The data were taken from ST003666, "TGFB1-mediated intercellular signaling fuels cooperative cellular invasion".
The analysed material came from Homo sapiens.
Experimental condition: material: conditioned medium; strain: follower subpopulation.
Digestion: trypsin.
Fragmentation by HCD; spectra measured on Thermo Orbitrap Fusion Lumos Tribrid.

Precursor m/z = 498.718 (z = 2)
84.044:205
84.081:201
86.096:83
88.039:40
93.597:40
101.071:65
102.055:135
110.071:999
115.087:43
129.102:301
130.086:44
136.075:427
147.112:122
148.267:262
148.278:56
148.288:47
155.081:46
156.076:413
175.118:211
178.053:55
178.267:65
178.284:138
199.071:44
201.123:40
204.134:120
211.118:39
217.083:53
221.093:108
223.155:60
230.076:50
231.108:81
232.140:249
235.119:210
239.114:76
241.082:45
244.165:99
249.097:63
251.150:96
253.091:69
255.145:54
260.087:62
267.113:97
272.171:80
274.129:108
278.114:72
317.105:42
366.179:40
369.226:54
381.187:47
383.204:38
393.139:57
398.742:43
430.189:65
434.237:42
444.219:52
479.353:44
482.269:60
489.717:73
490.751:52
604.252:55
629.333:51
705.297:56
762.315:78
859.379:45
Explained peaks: {"175.118": "y1 +R", "232.140": "y2 +G", "444.219": "y4 +PD", "604.252": "y5 +C(cam)", "705.297": "y6 +T", "762.315": "y7 +G", "859.379": "y8 +P", "430.189": "y8++", "235.119": "b2 +HP", "274.129": "b3-H2O", "489.717": "precursor-H2O++", "88.039": "imm. D", "110.071": "imm. H"}
Best match: HPGTC(cam)PDGR (99%)
Modified residues: carbamidomethylation on C5; Calculated monoisotopic mass: 995.4243 Da; Bond coverage: 7 of 8; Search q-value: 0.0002; Protein match: Latent-transforming growth factor beta-binding protein 2 (LTBP2, Q14767); Protein positions: 976-984; Species: Homo sapiens; Neutral mass: 995.421 Da; Order taken from the database: P6-D7